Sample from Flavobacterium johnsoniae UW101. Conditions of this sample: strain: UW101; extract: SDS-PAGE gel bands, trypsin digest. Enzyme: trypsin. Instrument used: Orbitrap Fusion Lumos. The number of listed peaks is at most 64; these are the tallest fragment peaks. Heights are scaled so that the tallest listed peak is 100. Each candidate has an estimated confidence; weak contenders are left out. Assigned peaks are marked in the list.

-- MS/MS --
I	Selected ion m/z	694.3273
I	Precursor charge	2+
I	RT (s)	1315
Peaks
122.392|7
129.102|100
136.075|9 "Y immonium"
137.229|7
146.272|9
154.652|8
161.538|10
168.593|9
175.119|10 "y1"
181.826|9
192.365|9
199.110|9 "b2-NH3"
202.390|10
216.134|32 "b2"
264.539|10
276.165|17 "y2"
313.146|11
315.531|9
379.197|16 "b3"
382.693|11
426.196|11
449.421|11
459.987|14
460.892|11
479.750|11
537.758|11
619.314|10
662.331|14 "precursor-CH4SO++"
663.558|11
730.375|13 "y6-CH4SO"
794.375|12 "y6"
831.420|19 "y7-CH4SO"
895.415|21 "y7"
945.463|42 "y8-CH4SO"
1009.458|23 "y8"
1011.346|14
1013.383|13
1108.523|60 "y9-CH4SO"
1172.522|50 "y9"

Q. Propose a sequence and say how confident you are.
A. SKYNTEM(ox)IETR
Reliability: 99%

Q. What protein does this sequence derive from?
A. Lipid A biosynthesis acyltransferase (Fjoh_4503, A5FBC6), residues 158 to 168.

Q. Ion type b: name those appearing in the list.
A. b2 and b3.

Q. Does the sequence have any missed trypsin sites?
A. 1, after K2.